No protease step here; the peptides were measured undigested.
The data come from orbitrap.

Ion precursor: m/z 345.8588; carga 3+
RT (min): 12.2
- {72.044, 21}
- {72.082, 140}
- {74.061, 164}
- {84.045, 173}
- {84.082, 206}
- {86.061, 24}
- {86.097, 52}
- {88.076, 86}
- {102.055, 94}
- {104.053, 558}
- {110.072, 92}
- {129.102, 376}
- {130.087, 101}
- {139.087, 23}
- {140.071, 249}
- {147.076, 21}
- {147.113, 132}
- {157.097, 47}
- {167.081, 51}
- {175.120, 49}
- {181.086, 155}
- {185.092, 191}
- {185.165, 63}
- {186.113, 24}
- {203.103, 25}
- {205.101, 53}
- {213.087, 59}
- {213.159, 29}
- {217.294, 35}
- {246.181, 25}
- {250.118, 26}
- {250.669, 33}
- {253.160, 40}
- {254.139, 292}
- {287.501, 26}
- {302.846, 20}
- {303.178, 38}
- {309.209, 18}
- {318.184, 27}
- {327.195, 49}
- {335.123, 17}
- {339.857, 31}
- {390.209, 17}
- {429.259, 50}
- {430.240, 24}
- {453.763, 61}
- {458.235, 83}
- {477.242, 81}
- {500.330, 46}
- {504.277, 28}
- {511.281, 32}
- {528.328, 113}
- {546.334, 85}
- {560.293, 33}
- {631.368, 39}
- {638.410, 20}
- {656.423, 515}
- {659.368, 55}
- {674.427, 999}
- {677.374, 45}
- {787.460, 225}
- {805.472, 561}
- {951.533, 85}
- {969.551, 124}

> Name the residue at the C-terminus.
The residue is lysine (K).

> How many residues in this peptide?
It contains 9 residues.

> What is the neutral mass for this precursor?
M = (m/z − 1.00728) × 3 = 1034.555 Da.

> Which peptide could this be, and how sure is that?
ETMGSRKVK - 99%

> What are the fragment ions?
  72.082 imm V
  74.061 y1^2
  84.045 imm E-H2O
  84.082 imm K-NH3
  102.055 a1
  104.053 imm M
  129.102 y1-H2O
  130.087 y1-NH3
  147.113 y1
  203.103 a2
  213.087 b2-H2O
  246.181 y2
  302.846 y8^3
  309.209 y5^2
  339.857 precursor-H2O^3
  429.259 internal GSRK
  453.763 y8^2
  656.423 y6-H2O
  674.427 y6
  787.460 y7-H2O
  805.472 y7